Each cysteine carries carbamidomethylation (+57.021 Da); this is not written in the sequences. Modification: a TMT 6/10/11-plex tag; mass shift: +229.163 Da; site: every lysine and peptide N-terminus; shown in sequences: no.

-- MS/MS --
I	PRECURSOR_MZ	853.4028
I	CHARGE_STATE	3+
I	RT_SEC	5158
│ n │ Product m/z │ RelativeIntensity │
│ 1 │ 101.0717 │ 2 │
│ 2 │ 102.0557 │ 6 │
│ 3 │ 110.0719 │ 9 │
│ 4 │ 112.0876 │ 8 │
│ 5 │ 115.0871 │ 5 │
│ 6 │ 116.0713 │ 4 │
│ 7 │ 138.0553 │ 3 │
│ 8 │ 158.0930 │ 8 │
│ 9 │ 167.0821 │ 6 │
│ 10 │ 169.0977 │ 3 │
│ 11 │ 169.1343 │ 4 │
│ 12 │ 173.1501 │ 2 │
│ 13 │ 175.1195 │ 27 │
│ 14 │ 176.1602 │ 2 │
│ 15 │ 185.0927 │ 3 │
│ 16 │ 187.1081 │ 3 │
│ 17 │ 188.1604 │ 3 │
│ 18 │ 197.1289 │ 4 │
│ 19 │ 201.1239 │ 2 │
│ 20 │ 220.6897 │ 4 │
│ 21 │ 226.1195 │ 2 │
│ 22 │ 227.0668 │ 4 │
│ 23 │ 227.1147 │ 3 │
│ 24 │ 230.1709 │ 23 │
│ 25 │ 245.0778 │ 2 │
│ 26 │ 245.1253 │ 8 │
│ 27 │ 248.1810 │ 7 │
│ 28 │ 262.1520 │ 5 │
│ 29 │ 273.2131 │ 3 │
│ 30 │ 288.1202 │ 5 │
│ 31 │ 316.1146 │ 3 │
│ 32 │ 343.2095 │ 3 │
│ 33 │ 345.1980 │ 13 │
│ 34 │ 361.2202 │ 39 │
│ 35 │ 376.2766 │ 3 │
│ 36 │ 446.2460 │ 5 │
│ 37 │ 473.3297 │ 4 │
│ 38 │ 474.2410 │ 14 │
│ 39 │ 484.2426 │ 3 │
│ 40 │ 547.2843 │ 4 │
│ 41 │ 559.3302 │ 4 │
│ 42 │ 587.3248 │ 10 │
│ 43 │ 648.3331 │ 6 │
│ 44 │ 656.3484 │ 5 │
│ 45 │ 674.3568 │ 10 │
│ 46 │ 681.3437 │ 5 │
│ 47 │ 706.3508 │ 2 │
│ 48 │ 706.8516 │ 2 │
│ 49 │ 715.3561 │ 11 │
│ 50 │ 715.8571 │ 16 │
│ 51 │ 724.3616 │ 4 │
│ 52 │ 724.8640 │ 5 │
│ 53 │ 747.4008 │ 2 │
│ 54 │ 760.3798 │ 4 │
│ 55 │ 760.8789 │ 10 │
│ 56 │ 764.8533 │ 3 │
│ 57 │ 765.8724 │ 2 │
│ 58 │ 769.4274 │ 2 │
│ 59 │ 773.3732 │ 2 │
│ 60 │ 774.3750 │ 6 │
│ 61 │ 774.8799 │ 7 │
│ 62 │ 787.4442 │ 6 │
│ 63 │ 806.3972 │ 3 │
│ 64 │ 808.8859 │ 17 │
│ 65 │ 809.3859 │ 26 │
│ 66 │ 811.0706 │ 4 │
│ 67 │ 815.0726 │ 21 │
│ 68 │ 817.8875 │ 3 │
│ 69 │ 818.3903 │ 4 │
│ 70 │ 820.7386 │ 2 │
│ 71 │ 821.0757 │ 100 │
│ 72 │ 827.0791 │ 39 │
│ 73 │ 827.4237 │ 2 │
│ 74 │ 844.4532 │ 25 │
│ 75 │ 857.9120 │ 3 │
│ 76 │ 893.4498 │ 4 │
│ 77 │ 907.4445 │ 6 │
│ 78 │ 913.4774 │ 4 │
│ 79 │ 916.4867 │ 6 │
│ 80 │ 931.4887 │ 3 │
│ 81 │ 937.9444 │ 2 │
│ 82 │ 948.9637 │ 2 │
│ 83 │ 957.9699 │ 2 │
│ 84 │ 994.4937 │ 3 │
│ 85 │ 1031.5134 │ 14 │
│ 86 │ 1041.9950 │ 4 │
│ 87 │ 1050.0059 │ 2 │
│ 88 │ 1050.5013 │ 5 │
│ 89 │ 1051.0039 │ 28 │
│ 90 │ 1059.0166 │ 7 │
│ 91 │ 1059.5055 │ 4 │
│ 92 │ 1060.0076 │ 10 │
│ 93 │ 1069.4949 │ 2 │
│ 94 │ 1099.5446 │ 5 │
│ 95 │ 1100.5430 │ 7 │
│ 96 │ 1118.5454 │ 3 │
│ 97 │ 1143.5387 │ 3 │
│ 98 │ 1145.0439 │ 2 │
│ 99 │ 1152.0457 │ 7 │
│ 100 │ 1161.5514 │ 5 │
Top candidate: DELSLEDSSRGES(ph)PVTADVSR - very strong
Intensity explained: 49%; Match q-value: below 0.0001; Organism: Mus musculus; Precursor neutral mass: 2557.187 Da
Explained peaks:
imm(E): 102.06
imm(R-NH3): 112.09
y1-NH3: 158.09
y1: 175.12
intact tag: 230.17
y2-NH3: 245.13
y2: 262.15
internal TAD: 288.12
y3-H2O: 343.21
b1: 345.20
y3: 361.22
a2: 446.25
b2: 474.24
internal PVTAD: 484.24
y5: 547.28
a3: 559.33
b3: 587.32
y6: 648.33
b4-H2O: 656.35
b4: 674.36
b10²⁺: 681.34
y14-H3PO4²⁺: 715.36
y14-H3PO4²⁺ M+1: 715.86
y7: 747.40
b5-H2O: 769.43
b12²⁺: 774.38
b12²⁺ M+1: 774.88
b5: 787.44
b13-H3PO4²⁺: 808.89
b13-H3PO4²⁺ M+1: 809.39
precursor-H3PO4³⁺: 820.74
y8-NH3: 827.42
y8: 844.45
y9-H3PO4: 913.48
b6: 916.49
b7: 1031.51
b18-H3PO4²⁺: 1050.50
y11-H3PO4: 1099.54
b8-H2O: 1100.54
b8: 1118.55

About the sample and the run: Taxon: Mus musculus. Recorded for this sample: method: TMT labelled, phosphopeptide enrichment, LC-MS/MS. Cleavage enzyme: trypsin. Fragmentation by HCD.